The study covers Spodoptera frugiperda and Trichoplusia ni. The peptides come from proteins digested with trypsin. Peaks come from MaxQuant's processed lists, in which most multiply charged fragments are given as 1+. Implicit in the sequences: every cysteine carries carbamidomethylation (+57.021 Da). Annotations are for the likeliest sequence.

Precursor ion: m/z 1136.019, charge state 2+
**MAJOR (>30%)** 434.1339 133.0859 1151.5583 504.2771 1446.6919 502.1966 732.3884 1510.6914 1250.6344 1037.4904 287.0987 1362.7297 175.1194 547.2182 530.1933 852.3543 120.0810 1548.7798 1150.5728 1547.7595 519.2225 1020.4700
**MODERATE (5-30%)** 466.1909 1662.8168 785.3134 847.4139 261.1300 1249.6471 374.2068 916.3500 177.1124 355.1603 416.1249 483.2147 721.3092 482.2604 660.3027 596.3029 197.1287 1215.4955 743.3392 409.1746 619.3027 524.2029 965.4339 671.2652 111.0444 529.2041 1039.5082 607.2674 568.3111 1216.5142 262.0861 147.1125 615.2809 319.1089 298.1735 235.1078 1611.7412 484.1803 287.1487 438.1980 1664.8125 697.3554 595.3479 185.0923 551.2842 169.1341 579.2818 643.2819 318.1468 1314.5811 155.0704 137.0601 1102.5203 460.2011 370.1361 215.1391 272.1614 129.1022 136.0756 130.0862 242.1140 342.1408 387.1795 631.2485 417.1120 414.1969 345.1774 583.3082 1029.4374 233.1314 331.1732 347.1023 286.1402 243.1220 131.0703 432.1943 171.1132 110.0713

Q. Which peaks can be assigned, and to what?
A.
120.0810 → Imm-F
129.1022 → y1-H2O
130.0862 → y1-NH3
147.1125 → y1
286.1402 → int. VGE
287.0987 → b3
298.1735 → int. TPV
319.1089 → int. GNM[+15.9949]
345.1774 → y3-CH4SO
370.1361 → b4-CH4SO
409.1746 → y3
416.1249 → b4-H2O
417.1120 → b4-NH3
432.1943 → int. GNM[+15.9949]L
434.1339 → b4
460.2011 → y4-CH4SO
482.2604 → int. PVVGE
519.2225 → a5
524.2029 → y4
529.2041 → b5-H2O
530.1933 → b5-NH3
547.2182 → b5
595.3479 → int. PVVGEI
596.3029 → b6-CH4SO
643.2819 → b6-NH3
660.3027 → b6
671.2652 → y5
697.3554 → b7-CH4SO
743.3392 → b7-H2O
785.3134 → y6
852.3543 → y7-CH4SO
916.3500 → y7
965.4339 → y8-CH4SO
1029.4374 → y8
1039.5082 → b10-NH3
1215.4955 → y10
1314.5811 → y11
1446.6919 → y13-CH4SO
1510.6914 → y13
1611.7412 → y14

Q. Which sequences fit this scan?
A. DGNM[+15.9949]LITPVVGEIMNFDM[+15.9949]DK, probability 0.99